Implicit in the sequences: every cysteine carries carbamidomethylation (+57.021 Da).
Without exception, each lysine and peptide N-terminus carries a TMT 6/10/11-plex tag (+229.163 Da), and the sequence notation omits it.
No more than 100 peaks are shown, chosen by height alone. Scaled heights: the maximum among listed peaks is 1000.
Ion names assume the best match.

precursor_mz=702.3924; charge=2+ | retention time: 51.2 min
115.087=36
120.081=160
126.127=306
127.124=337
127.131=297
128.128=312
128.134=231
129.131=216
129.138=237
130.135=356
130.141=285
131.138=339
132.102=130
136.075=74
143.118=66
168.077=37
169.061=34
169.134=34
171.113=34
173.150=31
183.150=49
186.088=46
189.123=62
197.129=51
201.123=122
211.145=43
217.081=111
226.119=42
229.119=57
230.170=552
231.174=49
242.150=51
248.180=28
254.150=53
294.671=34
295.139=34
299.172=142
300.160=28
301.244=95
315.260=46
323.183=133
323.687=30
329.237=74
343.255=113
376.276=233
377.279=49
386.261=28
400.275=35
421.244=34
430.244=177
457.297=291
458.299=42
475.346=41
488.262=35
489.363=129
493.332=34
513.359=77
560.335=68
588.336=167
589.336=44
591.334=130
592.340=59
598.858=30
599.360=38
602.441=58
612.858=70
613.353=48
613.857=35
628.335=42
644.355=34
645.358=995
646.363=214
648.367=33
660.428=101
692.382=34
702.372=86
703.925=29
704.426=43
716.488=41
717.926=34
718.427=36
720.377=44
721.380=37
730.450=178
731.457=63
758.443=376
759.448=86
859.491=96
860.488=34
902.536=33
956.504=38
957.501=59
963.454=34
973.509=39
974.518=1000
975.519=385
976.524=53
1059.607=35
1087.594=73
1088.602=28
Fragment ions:
126.127,reporter ion
127.124,reporter ion
127.131,reporter ion
128.128,reporter ion
128.134,reporter ion
129.131,reporter ion
129.138,reporter ion
130.135,reporter ion
130.141,reporter ion
131.138,reporter ion
132.102,y1
171.113,y2-18
186.088,internal QG
189.123,y2
201.123,internal DL-28
217.081,internal TD
229.119,internal DL
230.170,intact tag
231.174,intact tag isotope
242.150,internal LQ
299.172,y3-18
315.260,a1
343.255,b1
457.297,b2
458.299,b2 isotope
588.336,b3
589.336,b3 isotope
628.335,b4-17
645.358,b4
646.363,b4 isotope
730.450,a5
731.457,a5 isotope
758.443,b5
759.448,b5 isotope
859.491,b6
860.488,b6 isotope
956.504,b7-18
974.518,b7
975.519,b7 isotope
976.524,b7 2nd isotope
1059.607,a8
1087.594,b8
1088.602,b8 isotope
Possible peptides:
1. LNMGITDLQGL, 0.99
PTMs: only the fixed ones
Formula: C58[13C]4H107N14[15N]O19S
Theoretical neutral mass: 1402.7693 Da
Error: +0.7 ppm
Explained intensity: 72%
Cleavages seen: 10 of 10
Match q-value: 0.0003
Order taken from the database: none

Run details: Origin (species): Homo sapiens. Sample details: material: vitreous humor. Digestion: trypsin. Spectra were recorded on Orbitrap Exploris 480 using HCD fragmentation.